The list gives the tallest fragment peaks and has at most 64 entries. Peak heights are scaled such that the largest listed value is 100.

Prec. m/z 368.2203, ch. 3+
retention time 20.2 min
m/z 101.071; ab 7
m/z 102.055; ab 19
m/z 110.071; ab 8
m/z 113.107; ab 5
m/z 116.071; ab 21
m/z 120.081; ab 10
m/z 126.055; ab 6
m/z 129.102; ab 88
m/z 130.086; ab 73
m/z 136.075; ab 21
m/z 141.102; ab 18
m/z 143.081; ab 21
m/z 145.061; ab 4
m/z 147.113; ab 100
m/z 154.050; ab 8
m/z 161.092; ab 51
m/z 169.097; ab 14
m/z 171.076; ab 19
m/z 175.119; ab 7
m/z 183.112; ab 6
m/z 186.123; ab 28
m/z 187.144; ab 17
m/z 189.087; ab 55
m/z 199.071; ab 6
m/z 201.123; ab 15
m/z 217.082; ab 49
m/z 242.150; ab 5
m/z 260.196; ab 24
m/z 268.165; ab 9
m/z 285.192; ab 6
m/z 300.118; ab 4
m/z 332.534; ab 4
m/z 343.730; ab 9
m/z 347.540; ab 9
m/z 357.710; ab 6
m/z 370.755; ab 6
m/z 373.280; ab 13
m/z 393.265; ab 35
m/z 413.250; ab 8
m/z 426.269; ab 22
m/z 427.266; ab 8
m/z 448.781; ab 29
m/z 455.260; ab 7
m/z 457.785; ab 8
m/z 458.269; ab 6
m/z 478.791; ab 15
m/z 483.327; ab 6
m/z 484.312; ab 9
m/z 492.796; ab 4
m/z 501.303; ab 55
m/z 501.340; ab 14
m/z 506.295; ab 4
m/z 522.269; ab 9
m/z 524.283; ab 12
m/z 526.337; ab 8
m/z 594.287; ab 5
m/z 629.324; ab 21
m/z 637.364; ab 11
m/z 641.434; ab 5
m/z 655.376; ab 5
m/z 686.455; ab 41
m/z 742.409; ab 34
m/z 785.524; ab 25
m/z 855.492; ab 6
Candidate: TSEVK[+57.0215]QLIK
Certainty: very likely, 90%
Modifications: carbamidomethylation on K5; Chemical formula: C48H87N13O16; Monoisotopic mass: 1101.6394 Da; Precursor mass error: -0.3 ppm; Bonds covered: 8 of 8; Protein's organism: Homo sapiens; Observed mass: 1101.639 Da
Marked peaks: y1 147.113, y2 260.196, y3 373.280, y3 2+ 187.144, y4 501.340, y5 686.455, y5 2+ 343.730, y6 785.524, y6 2+ 393.265, y7 2+ 457.785, y8 2+ 501.303, b2 189.087, y1-H2O 129.102, y1-NH3 130.086, y4-H2O 483.327, y4-NH3 484.312, y7-H2O 2+ 448.781, b2-H2O 171.076, b3-H2O 300.118, a2 161.092, internal SE-H2O 199.071, internal SE 217.082, internal QL 242.150, internal VK[+57.0215] 285.192, internal VK[+57.0215]Q 413.250, internal K[+57.0215]QL 427.266, internal VK[+57.0215]QL 526.337, immonium Q 101.071, immonium E 102.055

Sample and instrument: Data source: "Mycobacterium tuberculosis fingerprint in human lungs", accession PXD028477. The study's record names Homo sapiens and Mycobacterium tuberculosis H37Rv. Proof-of-concept study testing whether pulmonary tuberculosis can be diagnosed from exhaled breath condensate (EBC) by detecting Mycobacterium tuberculosis lipids, lipoarabinomannan and proteins. Label-free proteomics compared individual EBCs from smear-positive adult TB patients and culture- or smear-positive children with healthy adults, healthy children and adults with bacterial pneumonia, and followed some children during anti-TB treatment. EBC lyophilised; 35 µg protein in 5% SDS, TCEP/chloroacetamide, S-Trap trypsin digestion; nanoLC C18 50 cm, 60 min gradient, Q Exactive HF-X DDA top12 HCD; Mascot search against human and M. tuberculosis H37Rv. Experimental condition: material: exhaled breath condensate; extract: total protein, trypsin digest. The peptides result from digestion with trypsin. The peptides were measured on Q Exactive HF-X.